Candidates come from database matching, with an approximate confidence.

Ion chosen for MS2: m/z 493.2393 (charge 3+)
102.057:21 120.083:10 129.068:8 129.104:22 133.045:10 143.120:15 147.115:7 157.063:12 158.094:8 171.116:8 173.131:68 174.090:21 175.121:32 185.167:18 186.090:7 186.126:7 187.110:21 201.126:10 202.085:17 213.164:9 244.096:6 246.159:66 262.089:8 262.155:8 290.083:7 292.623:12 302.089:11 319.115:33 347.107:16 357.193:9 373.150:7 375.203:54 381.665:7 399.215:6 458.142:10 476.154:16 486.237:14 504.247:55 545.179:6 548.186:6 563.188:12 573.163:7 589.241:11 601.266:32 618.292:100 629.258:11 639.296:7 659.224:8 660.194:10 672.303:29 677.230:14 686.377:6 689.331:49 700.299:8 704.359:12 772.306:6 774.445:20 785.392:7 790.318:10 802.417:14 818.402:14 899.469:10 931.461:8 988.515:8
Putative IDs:
1. SIC[Carbamidomethyl]EGLNGTFHSR, probability 99%
Modified residues: carbamidomethylation on C3
Formula: C61H96N20O21S
Theoretical neutral mass: 1476.6780 Da
Explained intensity: 19%
Residues the ladder does not order: S1-I2, C3-E4, G5-L6, G8-F10
Interpreted peaks:
173.131	a(2)
175.121	y(1)
102.057	imm(E)
818.402	y(7)
704.359	y(6)
201.126	b(2)
120.083	imm(F)
133.045	imm(C(cam))
988.515	y(9)
262.155	y(2)
158.094	y(1)-NH3
639.296	y(11)^2
399.215	y(3)

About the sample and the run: Sample conditions: material: bacterial cells; medium: meat simulation medium; time: exponential growth phase. Protease used: trypsin. Fragment spectra were generated by HCD and measured on Q Exactive HF-X.